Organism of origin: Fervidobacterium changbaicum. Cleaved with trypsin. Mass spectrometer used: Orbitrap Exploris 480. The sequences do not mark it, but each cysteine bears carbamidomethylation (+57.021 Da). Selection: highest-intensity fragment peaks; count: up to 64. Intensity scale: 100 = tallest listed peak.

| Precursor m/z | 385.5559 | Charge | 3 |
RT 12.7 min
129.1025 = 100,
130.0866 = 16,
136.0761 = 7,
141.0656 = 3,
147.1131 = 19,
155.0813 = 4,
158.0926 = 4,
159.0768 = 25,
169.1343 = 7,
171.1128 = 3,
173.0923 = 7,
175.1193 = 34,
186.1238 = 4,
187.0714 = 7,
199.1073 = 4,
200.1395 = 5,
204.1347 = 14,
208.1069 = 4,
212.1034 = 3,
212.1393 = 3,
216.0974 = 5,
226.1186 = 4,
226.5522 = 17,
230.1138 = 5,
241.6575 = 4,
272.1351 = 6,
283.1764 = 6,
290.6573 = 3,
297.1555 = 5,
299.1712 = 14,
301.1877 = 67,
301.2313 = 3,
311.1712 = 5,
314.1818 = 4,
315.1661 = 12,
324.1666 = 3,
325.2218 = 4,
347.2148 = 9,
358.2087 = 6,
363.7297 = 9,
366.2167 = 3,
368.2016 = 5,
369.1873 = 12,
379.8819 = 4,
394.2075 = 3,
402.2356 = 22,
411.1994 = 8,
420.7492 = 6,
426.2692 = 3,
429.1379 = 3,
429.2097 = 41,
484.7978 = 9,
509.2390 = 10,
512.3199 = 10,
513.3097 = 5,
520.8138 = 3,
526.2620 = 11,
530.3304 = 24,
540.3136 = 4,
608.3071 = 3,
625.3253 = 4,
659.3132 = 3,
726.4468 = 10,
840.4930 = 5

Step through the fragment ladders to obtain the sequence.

The precursor, m/z 385.5559 with charge state 3+, has neutral mass 1153.646 Da.

y series, C-terminal residue first, counted from water plus a proton (19.018):
y1 147.1131: +128.0953 = K
y2 204.1347: +57.0216 = G
y3 301.1877: +97.0530 = P
y4 402.2356: +101.0479 = T
y5 530.3304: +128.0948 = K
y7 726.4468: +196.1164 = a mass that would fit P + V
y8 840.4930: +114.0462 = N
Whole peptide (MH+) minus the last y ion: 314.16 = a mass that would fit K + W

We read the b series from the N-terminus, starting from a proton (1.007):
b? 187.0714: +186.0641 = a mass that would fit W, or A + D, or E + G
b? 315.1661: +128.0947 = K
b? 429.2097: +114.0436 = N
b? 526.2620: +97.0523 = P
b? 625.3253: +99.0633 = V

These steps get as far as <gap 186.0641>KNPVKTPGK, leaving the gaps open.

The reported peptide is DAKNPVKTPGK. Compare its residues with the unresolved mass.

186.0641 Da is DA, whose residues add up to 186.064.
Total: 1153.646 Da calculated, 1153.646 Da from the precursor.

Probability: 0.99
Peaks accounted for: 129.1025 y1-H2O, 130.0866 y1-NH3, 147.1131 y1, 155.0813 internal PG, 159.0768 a2, 171.1128 internal TP-CO, 186.1238 y2-H2O, 187.0714 b2, 199.1073 internal TP, 200.1395 internal AK, 204.1347 y2, 212.1034 internal NP, 283.1764 y3-H2O, 297.1555 b3-H2O, 301.1877 y3, 311.1712 internal NPV, 314.1818 internal AKN, 315.1661 b3, 325.2218 internal PVK, 347.2148 y10^3+, 363.7297 y7^2+, 379.8819 precursor-NH3^3+, 402.2356 y4, 411.1994 b4-H2O, 420.7492 y8^2+, 426.2692 internal PVKT, 429.2097 b4, 484.7978 y9^2+, 509.2390 b5-NH3, 512.3199 y5-H2O, 526.2620 b5, 530.3304 y5, 608.3071 b6-NH3, 625.3253 b6, 726.4468 y7, 840.4930 y8